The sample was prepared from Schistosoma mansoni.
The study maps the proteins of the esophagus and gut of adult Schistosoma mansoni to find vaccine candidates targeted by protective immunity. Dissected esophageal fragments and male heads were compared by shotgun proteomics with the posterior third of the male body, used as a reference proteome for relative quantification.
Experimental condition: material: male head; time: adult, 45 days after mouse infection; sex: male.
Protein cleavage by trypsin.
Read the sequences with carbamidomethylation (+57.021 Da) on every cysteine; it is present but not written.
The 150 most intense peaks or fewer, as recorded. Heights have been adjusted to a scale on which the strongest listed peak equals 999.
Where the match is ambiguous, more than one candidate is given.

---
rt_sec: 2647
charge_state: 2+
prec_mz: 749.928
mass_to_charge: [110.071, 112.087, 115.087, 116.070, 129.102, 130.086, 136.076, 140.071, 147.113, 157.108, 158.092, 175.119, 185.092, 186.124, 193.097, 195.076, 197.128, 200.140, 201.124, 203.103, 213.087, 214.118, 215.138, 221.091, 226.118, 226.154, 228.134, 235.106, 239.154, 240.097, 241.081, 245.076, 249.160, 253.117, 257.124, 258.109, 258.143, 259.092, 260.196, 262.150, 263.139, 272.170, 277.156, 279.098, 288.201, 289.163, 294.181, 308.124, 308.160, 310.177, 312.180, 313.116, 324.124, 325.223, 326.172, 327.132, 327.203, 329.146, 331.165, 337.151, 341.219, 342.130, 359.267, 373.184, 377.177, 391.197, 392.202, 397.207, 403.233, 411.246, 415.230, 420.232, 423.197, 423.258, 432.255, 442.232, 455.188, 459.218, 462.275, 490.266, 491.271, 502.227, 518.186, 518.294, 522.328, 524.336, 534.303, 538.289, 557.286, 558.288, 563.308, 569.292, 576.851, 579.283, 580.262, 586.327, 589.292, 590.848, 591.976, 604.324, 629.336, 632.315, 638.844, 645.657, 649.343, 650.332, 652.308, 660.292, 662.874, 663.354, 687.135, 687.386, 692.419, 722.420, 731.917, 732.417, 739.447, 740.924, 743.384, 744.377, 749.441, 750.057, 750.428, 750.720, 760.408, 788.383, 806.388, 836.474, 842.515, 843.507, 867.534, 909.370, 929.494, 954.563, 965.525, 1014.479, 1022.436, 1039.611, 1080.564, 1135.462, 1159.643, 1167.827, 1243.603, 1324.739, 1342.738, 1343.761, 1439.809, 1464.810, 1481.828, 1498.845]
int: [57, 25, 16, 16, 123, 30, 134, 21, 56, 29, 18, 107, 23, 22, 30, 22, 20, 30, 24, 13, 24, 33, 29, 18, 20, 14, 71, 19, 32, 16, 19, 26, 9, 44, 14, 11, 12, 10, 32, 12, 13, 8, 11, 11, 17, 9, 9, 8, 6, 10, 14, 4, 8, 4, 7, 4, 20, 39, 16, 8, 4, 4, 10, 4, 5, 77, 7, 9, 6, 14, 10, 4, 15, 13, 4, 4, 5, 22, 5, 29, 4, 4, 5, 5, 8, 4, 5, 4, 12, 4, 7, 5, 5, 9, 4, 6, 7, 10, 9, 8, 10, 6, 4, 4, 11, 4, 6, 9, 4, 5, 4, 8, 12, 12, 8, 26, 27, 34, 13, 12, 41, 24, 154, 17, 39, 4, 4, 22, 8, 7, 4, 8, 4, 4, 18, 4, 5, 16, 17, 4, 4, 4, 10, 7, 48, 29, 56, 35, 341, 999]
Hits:
#1 RPSGFSKPPIIGSR (65%)
#2 RPSGFSKIPPIGSR (5%)
#3 something else (30%)
Different peptides fit this precursor.
Annotated peaks (top candidate): [(175.119, "y1"), (262.150, "y2"), (432.255, "y4"), (739.447, "y7"), (867.534, "y8"), (954.563, "y9"), (1342.738, "y13"), (632.315, "b6"), (760.408, "b7"), (534.303, "b10(2+)"), (590.848, "b11(2+)"), (1324.739, "b13"), (662.874, "b13(2+)"), (157.108, "y1-18"), (158.092, "y1-17"), (415.230, "y4-17"), (722.420, "y7-17"), (663.354, "y13-17(2+)"), (743.384, "b7-17"), (420.232, "b8-18(2+)"), (732.417, "a7"), (740.924, "p-18(2+)"), (1498.845, "p"), (112.087, "R-17 immonium")]